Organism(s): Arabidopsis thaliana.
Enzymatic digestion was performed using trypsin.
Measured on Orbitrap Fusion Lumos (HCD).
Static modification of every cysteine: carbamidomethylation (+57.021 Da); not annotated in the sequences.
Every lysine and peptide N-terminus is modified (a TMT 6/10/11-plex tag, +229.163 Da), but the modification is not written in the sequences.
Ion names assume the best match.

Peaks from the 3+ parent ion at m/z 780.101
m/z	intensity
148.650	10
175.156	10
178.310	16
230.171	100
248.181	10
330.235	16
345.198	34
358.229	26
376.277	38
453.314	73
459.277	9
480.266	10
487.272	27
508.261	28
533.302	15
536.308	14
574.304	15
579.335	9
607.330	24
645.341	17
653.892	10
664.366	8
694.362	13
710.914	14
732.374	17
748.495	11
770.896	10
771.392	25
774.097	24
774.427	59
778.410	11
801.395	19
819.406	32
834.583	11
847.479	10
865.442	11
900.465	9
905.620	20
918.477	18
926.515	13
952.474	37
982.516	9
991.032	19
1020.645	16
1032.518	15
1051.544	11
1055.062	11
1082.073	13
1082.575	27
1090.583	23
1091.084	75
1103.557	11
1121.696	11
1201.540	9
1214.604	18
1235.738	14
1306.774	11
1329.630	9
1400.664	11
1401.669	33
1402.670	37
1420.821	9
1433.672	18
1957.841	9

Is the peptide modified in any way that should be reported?
No, none to report.

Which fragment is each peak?
y1 376.277 | y3 834.583 | y4 905.620 | y4++ 453.314 | y5 1020.645 | y6 1121.696 | y7 1235.738 | y8 1306.774 | y8++ 653.892 | y9 1420.821 | y9++ 710.914 | y12++ 847.479 | y14++ 926.515 | y15++ 991.032 | b1 358.229 | b2 487.272 | b3 574.304 | b4 645.341 | b5 732.374 | b6 819.406 | b7 918.477 | b8 1032.518 | b9 1103.557 | b12 1433.672 | y15-NH3++ 982.516 | b6-H2O 801.395 | b7-H2O 900.465 | a1 330.235 | a2 459.277 | parent-H2O+++ 774.097 | parent-NH3+++ 774.427 | whole tag 230.171

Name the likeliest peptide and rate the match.
#1 QESASSVNANTDATKK [very high, 99%]

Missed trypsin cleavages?
No cut occurred after K15, so the count is 1.